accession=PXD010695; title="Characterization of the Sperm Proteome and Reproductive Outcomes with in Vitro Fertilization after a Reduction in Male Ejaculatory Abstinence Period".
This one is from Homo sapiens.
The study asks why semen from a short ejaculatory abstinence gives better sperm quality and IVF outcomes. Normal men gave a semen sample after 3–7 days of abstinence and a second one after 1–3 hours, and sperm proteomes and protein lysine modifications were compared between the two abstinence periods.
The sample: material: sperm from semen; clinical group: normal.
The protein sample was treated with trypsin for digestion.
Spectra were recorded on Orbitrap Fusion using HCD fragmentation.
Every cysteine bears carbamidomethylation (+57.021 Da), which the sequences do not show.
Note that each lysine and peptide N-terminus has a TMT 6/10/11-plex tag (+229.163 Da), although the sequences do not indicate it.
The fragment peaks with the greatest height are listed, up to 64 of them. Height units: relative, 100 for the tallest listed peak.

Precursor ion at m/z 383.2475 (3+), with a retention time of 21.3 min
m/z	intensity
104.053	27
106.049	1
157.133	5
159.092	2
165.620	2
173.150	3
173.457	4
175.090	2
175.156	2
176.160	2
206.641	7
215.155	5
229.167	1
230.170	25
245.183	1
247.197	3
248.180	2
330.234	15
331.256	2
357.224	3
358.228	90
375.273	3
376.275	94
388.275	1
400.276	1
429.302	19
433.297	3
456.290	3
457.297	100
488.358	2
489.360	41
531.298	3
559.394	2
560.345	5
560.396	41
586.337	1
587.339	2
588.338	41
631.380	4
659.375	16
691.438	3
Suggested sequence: AGLGMLK
Confidence in the match: likely
Peak annotations: y1 376.275 | b2 358.228 | y2 489.360 | immonium M 104.053 | cleaved tag 230.170 | b5 659.375 | a2 330.234 | a5 631.380 | y2(2+) 245.183